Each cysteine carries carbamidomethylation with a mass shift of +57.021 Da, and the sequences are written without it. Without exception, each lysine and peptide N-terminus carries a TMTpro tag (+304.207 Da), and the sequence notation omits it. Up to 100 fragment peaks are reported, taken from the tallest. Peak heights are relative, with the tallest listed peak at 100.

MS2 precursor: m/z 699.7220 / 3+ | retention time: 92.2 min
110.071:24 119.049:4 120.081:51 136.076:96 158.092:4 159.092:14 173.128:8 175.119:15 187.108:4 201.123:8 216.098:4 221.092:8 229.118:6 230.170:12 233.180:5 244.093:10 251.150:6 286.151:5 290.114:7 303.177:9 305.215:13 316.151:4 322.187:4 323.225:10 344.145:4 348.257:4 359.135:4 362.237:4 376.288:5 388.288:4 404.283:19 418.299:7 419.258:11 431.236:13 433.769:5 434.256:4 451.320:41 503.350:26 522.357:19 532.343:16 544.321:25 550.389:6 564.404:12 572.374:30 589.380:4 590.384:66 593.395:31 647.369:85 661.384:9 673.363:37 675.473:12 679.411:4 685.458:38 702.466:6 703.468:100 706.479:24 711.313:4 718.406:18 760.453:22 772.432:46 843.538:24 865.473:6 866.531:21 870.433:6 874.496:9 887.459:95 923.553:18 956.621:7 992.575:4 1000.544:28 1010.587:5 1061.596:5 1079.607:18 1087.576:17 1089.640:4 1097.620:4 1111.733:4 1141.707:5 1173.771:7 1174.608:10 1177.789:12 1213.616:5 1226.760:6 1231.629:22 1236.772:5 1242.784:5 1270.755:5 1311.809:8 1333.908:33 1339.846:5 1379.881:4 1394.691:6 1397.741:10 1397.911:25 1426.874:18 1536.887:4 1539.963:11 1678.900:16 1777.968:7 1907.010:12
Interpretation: VVSIYGSSIDVELQQR
Certainty: 0.99
Explained intensity: 54% | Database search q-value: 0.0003 | Observed mass: 2096.144 Da | Residues whose order the peaks leave open: none
Explained peaks:
imm. Y 136.076
y1-NH3 158.092
internal SI-CO 173.128
y1 175.119
internal VS 187.108
internal SI 201.123
internal YG 221.092
internal ID 229.118
y2-NH3 286.151
y2 303.177
whole tag 305.215
internal SID 316.151
internal DVE 344.145
a1 376.288
b1 404.283
y3 431.236
b2 503.350
y4 544.321
b3-H2O 572.374
b3 590.384
y5 673.363
a4 675.473
b4-H2O 685.458
b4 703.468
y6 772.432
b5 866.531
y7-NH3 870.433
y7 887.459
b6 923.553
b7-H2O 992.575
y8 1000.544
b7 1010.587
b8-H2O 1079.607
y9 1087.576
b8 1097.620
y10 1174.608
y11-H2O 1213.616
y11 1231.629
y12 1394.691
b14-NH3 1777.968

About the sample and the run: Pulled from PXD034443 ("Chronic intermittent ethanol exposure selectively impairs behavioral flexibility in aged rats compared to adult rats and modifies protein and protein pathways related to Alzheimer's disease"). Derived from Rattus norvegicus. The sample: material: hippocampus; time: young adult (8 weeks old at start); tmt mix: ethanol gavage and water gavage rats; fraction: 4. Protease used: trypsin. Measurements were performed with Q Exactive HF as the instrument.